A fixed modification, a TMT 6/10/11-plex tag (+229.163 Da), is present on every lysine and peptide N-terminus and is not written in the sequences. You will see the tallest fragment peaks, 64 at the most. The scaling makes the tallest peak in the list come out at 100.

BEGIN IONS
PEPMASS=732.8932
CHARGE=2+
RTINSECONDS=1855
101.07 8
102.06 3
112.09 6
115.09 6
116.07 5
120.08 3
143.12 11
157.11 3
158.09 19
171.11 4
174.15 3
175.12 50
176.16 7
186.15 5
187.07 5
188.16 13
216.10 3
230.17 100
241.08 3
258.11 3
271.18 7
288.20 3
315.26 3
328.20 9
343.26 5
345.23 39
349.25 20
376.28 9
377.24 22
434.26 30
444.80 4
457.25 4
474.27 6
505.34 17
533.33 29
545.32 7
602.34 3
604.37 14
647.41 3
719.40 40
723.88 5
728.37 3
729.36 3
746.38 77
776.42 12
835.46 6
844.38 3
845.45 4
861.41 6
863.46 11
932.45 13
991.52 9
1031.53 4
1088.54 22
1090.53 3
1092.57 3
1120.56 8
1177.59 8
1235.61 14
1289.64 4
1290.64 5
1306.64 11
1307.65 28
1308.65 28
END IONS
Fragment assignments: 175.12 [y1] | 288.20 [y2] | 345.23 [y3] | 474.27 [y4] | 746.38 [y7] | 861.41 [y8] | 932.45 [y9] | 1031.53 [y10] | 1088.54 [y11] | 377.24 [b1] | 434.26 [b2] | 533.33 [b3] | 604.37 [b4] | 719.40 [b5] | 776.42 [b6] | 863.46 [b7] | 991.52 [b8] | 1120.56 [b9] | 1177.59 [b10] | 157.11 [y1-H2O] | 158.09 [y1-NH3] | 271.18 [y2-NH3] | 328.20 [y3-NH3] | 457.25 [y4-NH3] | 728.37 [y7-H2O] | 729.36 [y7-NH3] | 845.45 [b7-H2O] | 349.25 [a1] | 505.34 [a3] | 835.46 [a7] | 1092.57 [a9] | 723.88 [parent-H2O(2+)] | 143.12 [internal VA-CO] | 171.11 [internal VA] | 187.07 [internal AD] | 216.10 [internal SQ] | 258.11 [internal QE] | 101.07 [imm. Q] | 102.06 [imm. E] | 112.09 [imm. R-NH3] | 120.08 [imm. F] | 230.17 [tag ion]
First choice: FGVADGSQEGLR
Probability: 0.99
Molecular formula: C60[13C]4H102N17[15N]O21; Theoretical neutral mass: 1463.7571 Da; Precursor mass error: +10.0 ppm; Intensity explained: 79%; Backbone bonds with an ion: 11 of 11; Order not fixed by the main ion series: none

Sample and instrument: Protease: trypsin. Note that fragmentation was by HCD.